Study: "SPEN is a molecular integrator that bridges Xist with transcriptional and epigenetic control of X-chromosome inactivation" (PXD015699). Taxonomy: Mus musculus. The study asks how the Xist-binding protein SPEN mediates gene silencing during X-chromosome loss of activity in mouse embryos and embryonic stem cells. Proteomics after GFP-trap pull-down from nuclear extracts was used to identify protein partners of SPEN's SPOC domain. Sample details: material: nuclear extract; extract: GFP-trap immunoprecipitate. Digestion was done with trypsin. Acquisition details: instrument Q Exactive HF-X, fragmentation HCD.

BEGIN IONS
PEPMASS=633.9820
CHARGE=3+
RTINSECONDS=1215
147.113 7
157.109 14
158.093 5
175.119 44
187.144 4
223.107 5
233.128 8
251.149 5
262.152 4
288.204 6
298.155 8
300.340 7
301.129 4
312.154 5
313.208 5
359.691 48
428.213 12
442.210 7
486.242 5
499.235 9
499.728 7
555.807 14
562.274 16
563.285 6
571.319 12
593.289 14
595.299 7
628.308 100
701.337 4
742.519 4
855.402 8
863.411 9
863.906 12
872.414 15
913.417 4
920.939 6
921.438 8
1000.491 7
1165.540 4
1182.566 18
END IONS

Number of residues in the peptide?
Residues: 15.

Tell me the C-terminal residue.
R, arginine.

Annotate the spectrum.
157.109	y1-H2O
158.093	y1-NH3
175.119	y1
262.152	y2
301.129	internal HY
312.154	b5²⁺
359.691	y5²⁺
442.210	b7²⁺
486.242	b4
562.274	y4
628.308	p-NH3³⁺
863.411	b14²⁺
863.906	y14-NH3²⁺
872.414	y14²⁺
1000.491	y8-NH3
1165.540	b10-NH3
1182.566	b10

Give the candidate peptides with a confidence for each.
RQNSHPYLADRHYSR
Chance of being right: 99%